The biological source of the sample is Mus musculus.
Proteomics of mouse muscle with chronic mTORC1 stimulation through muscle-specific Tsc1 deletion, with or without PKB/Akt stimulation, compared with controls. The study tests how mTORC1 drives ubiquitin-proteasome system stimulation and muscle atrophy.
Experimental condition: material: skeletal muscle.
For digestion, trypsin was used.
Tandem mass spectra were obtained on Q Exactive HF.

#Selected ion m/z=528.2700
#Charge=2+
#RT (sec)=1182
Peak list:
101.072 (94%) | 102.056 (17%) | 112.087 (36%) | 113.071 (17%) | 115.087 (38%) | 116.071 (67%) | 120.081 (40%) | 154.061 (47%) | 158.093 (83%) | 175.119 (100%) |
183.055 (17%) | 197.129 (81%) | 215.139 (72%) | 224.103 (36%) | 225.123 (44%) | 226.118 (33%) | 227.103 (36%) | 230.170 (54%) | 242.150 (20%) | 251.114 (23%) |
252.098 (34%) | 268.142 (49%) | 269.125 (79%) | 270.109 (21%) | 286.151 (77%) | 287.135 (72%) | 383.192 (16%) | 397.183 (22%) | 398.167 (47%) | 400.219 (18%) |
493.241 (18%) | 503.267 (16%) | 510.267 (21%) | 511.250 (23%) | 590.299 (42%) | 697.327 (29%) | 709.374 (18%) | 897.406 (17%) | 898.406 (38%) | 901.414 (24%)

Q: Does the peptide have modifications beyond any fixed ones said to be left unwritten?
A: Yes, it carries a TMT 6/10/11-plex tag on the N-terminus.

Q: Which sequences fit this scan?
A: (tmt)-EGSSFSGR
Match probability: 99%

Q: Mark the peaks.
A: 102.056 = Imm-E, 112.087 = Imm-R-NH3, 120.081 = Imm-F, 158.093 = y1-NH3, 175.119 = y1, 230.170 = tag ion, 503.267 = b3, 590.299 = b4, 697.327 = y7

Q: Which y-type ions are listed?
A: y1 and y7.

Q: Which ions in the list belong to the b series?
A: b3 and b4.

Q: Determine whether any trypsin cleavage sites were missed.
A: Zero.

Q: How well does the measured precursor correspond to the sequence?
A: Calc. m/z 528.2696, error +0.8 ppm.